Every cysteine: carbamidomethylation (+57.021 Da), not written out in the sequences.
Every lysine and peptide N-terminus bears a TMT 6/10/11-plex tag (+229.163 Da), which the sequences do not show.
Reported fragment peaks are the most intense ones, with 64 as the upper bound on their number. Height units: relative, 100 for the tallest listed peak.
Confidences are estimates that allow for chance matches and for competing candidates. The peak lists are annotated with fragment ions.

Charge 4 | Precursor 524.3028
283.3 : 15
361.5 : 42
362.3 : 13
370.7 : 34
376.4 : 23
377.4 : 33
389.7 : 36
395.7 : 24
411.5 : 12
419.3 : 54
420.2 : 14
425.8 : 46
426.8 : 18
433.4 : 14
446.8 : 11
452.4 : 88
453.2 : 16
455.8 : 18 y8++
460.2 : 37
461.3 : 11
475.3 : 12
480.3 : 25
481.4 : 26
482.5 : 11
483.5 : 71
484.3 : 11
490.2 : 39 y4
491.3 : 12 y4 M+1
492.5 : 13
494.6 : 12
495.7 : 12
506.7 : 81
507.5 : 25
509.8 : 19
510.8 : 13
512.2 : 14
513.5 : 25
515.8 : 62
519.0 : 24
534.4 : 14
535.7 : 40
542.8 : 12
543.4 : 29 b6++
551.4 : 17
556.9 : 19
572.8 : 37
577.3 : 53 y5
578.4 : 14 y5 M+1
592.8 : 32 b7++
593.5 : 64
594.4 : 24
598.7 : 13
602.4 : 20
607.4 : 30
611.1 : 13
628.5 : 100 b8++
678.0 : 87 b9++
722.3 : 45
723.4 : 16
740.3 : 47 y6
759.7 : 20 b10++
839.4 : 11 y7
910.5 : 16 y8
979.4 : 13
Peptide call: KLGVQTVAVYSEADR (prob. 99%)
Formula: C87[13C]8H158N22[15N]2O28; Intensity explained: 26%; Bonds covered: 6 of 14; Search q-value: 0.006; Protein: Methylcrotonoyl-CoA carboxylase subunit alpha, mitochondrial (MCCC1, Q96RQ3); Organism: Homo sapiens; Measured neutral mass: 2093.182 Da

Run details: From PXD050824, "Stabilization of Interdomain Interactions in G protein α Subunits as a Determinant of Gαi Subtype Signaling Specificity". The origin of the sample is Homo sapiens. Proximity-labeling proteomics compared the interaction partners of the closely related G protein subunits Gαi1 and Gαi2 to explain why Gαi1 engages targets such as PDZ-RhoGEF more strongly. Labeled proteins were digested on bead, multiplexed with TMT 11-plex and fractionated, so each run mixes all conditions. The proteins underwent trypsin digestion. MS instrument: Orbitrap Fusion | fragmentation: CID. Fragment masses are of low resolution, good to about 0.5 m/z.